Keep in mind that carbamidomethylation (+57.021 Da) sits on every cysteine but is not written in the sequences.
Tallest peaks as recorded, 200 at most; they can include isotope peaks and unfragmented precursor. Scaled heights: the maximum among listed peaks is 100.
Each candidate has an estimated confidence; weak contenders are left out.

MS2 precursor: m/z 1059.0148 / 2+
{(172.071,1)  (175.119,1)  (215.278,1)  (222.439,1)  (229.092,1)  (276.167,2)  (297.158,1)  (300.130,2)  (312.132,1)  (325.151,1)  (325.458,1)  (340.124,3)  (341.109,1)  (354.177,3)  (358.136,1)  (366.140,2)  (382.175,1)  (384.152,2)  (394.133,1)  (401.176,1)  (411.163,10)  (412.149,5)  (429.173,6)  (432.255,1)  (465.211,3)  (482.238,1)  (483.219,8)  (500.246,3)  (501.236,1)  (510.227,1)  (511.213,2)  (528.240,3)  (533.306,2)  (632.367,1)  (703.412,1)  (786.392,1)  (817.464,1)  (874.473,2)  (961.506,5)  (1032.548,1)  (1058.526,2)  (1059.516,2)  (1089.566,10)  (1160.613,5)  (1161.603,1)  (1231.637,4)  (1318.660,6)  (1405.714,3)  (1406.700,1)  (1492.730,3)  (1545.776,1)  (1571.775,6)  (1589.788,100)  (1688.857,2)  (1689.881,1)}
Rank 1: EGGNAVPSSSAAGASGNAVTGVTR (0.99)
Mods: none | Chemical formula: C84H141N29O35 | Share of listed intensity explained: 86% | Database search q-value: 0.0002 | Source protein: Protein lin-28 homolog isoform X1 (LOC113494927, A0A7E5VM41) | Order not shown by the fragments: E1-N4, G21-V22
Peak labels: 175.119 y1 | 276.167 y2 | 432.255 y4 | 533.306 y5 | 632.367 y6 | 703.412 y7 | 817.464 y8 | 874.473 y9 | 961.506 y10 | 1032.548 y11 | 1089.566 y12 | 1160.613 y13 | 1231.637 y14 | 1318.660 y15 | 1405.714 y16 | 1492.730 y17 | 1589.788 y18 | 1688.857 y19 | 358.136 b4 | 429.173 b5 | 528.240 b6 | 1571.775 y18-H2O | 786.392 y18-H2O^2 | 340.124 b4-H2O | 341.109 b4-NH3 | 411.163 b5-H2O | 412.149 b5-NH3 | 510.227 b6-H2O | 511.213 b6-NH3 | 401.176 a5 | 500.246 a6 | 172.071 internal-GN | 229.092 internal-GGN | 300.130 internal-GGNA

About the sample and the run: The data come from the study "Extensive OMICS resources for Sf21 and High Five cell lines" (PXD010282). Species listed for the study: Spodoptera frugiperda and Trichoplusia ni. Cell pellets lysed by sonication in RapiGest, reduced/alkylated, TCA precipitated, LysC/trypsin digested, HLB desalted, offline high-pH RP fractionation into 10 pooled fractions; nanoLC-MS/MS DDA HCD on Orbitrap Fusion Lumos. Sample details: strain: High Five; material: cells; extract: tryptic peptides, high pH reversed-phase prefractionated; method: MaxQuant Andromeda peak list, HCD FTMS. Proteolytic enzyme: trypsin. Processing: isotope clusters collapsed and converted to charge 1; other peaks left as measured.